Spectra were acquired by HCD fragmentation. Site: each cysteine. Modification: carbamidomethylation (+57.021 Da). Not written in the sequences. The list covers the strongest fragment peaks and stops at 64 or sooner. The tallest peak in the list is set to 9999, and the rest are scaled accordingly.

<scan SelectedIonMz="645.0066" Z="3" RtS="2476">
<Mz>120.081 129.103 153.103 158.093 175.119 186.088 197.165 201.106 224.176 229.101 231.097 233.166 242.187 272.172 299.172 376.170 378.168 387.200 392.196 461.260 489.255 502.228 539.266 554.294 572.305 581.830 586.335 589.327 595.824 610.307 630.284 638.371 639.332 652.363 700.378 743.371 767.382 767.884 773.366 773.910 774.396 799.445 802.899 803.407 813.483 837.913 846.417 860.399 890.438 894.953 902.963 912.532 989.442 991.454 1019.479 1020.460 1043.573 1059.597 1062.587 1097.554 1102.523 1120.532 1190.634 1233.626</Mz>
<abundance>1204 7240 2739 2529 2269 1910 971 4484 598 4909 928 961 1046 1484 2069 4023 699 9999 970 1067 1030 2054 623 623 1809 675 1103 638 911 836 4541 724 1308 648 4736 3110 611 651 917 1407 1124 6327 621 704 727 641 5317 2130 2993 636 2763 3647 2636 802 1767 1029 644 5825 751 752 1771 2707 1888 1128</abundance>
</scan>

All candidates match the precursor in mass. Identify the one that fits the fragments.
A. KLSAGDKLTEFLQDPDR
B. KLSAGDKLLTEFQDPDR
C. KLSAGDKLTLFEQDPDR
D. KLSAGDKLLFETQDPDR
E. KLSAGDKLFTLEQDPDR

A fits best. The matched b and y ions number 21 for A, 15 for B, 16 for C, 15 for D and 15 for E.

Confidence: 99%
Peak labels:
- imm F, 120.081
- y1-NH3, 158.093
- y1, 175.119
- b2-H2O, 224.176
- int TE, 231.097
- b2, 242.187
- int TEF, 378.168
- y3, 387.200
- y4, 502.228
- b6-H2O, 554.294
- b6, 572.305
- b11^2+, 595.824
- y5, 630.284
- precursor-NH3^3+, 639.332
- b12^2+, 652.363
- y6, 743.371
- y13^2+, 767.382
- y13^2+ iso1, 767.884
- b14^2+, 773.910
- y14^2+, 802.899
- y14^2+ iso1, 803.407
- b8, 813.483
- y15-NH3^2+, 837.913
- y15^2+, 846.417
- y7, 890.438
- y16^2+, 902.963
- y8, 1019.479
- b10, 1043.573
- y9-H2O, 1102.523
- y9, 1120.532
- b11, 1190.634
- y10, 1233.626